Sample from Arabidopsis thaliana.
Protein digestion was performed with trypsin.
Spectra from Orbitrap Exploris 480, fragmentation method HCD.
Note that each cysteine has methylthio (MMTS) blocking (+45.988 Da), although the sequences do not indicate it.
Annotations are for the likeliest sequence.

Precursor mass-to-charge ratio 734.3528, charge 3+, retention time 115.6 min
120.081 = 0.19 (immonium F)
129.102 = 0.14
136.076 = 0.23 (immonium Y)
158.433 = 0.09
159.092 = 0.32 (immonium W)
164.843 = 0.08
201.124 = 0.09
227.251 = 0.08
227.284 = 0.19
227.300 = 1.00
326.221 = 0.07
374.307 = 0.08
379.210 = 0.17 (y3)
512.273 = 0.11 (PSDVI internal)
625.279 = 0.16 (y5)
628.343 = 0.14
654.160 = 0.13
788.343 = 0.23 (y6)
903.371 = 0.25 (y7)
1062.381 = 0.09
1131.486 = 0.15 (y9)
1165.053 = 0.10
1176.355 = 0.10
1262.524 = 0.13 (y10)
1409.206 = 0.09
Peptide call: KIPSDVIWMDIDYMDGFR
Confidence: 0.90
Molecular formula: C100H149N23O29S2; Calculated monoisotopic mass: 2200.0333 Da; Share of listed intensity explained: 44%; Bond coverage: 6 of 17; Observed mass: 2200.037 Da; Stretches of unproven order: K1-W8, D10-I11, M14-D15, G16-R18